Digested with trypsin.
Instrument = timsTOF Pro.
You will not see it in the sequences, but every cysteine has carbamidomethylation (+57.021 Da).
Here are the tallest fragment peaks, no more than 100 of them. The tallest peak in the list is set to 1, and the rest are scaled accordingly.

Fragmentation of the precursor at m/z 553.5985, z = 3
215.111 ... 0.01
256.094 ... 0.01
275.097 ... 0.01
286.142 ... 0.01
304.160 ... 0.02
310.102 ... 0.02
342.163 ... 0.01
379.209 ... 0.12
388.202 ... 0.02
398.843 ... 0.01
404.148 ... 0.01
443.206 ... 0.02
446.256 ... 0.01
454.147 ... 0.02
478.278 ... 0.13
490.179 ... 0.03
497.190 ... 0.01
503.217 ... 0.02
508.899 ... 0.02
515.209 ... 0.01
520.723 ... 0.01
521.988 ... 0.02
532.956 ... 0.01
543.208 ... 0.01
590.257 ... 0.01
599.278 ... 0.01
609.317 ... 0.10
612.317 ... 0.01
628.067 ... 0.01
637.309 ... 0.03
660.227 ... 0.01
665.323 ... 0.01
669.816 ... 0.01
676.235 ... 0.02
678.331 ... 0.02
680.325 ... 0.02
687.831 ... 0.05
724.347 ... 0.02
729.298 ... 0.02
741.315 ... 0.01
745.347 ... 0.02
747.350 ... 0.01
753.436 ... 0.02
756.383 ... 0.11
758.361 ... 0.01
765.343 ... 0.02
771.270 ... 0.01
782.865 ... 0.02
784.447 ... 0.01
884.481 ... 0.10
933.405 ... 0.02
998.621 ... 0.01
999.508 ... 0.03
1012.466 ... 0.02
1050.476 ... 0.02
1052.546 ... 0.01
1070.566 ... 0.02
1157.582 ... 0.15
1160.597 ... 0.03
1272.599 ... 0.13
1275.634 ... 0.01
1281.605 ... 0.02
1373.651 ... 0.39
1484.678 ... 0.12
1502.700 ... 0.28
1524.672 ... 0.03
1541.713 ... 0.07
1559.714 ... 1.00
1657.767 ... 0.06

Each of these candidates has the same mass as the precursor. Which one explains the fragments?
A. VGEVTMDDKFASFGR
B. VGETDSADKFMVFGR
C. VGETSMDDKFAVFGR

Answer: B, VGETDSADKFMVFGR. Matched b and y ions per candidate: 6 for A, 14 for B and 8 for C.

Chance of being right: 0.99
Peak assignments: 1559.71: y14; 1373.65: y12; 1502.70: y13; 1157.58: y10; 1272.60: y11; 478.28: y4; 379.21: y3; 1484.68: b14; 756.38: y6; 884.48: y7; 609.32: y5; 1541.71: y14-H2O; 999.51: y8; 678.33: y12-H2O++; 1050.48: b10; 443.21: b9-H2O++; 215.11: y2-NH3; 1052.55: y9-H2O; 286.14: b3